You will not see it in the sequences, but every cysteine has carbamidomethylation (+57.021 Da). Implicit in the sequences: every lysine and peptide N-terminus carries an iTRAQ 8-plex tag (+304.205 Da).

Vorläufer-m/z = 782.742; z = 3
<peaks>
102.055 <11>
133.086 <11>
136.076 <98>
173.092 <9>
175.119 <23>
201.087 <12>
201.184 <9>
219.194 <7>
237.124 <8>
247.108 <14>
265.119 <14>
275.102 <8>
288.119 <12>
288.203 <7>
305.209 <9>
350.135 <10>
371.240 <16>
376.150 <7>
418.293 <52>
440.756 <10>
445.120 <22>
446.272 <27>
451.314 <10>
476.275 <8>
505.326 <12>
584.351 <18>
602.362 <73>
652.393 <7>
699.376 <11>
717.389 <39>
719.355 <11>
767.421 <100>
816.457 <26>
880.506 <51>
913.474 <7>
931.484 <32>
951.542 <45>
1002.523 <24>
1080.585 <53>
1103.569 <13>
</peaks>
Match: ISFDLAEYTADVDGVGTLR (prob. 0.99)
PTMs: only the fixed ones
Molecular formula: C97[13C]7H164N25[15N]O35
Matched intensity: 89%
Bonds covered: 16 of 18
Measured neutral mass: 2345.204 Da
Order taken from the database: G14-V15, G16-T17
Assigned peaks:
* 102.055 = E immonium
* 136.076 = Y immonium
* 173.092 = int TA
* 175.119 = y1
* 201.087 = int AE
* 237.124 = int YT-CO
* 247.108 = int YT-H2O
* 265.119 = int YT
* 288.119 = int TAD
* 288.203 = y2
* 305.209 = tag ion
* 350.135 = int SFD
* 371.240 = y3-H2O
* 418.293 = b1
* 446.272 = y4
* 505.326 = b2
* 584.351 = y6-H2O
* 602.362 = y6
* 652.393 = b3
* 699.376 = y7-H2O
* 717.389 = y7
* 767.421 = b4
* 816.457 = y8
* 880.506 = b5
* 913.474 = y9-H2O
* 931.484 = y9
* 951.542 = b6
* 1002.523 = y10
* 1080.585 = b7
* 1103.569 = y11

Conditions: The sample was sourced from Rattus rattus. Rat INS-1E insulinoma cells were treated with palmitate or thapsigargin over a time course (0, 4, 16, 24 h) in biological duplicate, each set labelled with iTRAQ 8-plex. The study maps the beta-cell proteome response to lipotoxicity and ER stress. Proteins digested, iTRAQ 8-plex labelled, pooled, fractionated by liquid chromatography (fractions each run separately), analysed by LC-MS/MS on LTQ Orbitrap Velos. Recorded for this sample: material: INS-1E insulinoma cells; strain: INS-1E. Enzymatic digestion was performed using trypsin. These are HCD spectra acquired on LTQ Orbitrap Velos.